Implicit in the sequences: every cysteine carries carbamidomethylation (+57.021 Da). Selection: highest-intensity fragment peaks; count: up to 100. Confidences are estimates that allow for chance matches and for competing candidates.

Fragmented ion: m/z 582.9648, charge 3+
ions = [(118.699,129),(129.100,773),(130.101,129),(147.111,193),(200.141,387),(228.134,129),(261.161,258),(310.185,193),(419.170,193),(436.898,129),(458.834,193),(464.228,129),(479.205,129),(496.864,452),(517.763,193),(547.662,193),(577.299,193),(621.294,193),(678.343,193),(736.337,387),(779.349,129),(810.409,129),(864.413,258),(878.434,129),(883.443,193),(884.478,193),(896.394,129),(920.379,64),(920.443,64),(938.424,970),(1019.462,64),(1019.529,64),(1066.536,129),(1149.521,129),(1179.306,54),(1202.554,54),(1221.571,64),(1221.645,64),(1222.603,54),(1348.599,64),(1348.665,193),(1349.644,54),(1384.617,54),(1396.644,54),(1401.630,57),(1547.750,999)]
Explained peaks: 147.111 y1, 261.161 y2, 621.294 y6, 736.337 y7, 864.413 y8, 517.763 y10^2+, 1348.665 y14, 1547.750 y16, 200.141 b2, 678.343 b15^2+, 577.299 precursor-NH3^3+
Potential peptides:
1. AKAQGAADAVKDATGMNK (confident, 99%)
Modifications: none
Chemical formula: C71H123N23O26S
Monoisotopic mass: 1745.8730 Da
Error: -0.3 ppm
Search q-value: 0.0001
Protein match: Stress-induced protein (CEY00_Acc05837, A0A2R6RKJ4)
Residues: 49-66
Precursor neutral mass: 1745.873 Da
Order not fixed by the main ion series: A1-K2, A3-Q4, G5-D8, A9-V10, A13-G15

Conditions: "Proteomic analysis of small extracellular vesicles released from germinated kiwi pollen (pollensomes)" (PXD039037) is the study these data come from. Sample origin: Actinidia chinensis. Extracellular vesicles (pollensomes) were isolated from the medium of kiwi pollen germinated in vitro and profiled by proteomics. The aim was to characterise the vesicle proteome and its markers such as ALIX homolog. Sample conditions: material: extracellular vesicles from pollen; treatment: germinated pollen; medium: germination medium (10% sucrose, boric acid, calcium nitrate). Digest: trypsin. Run on TripleTOF 6600.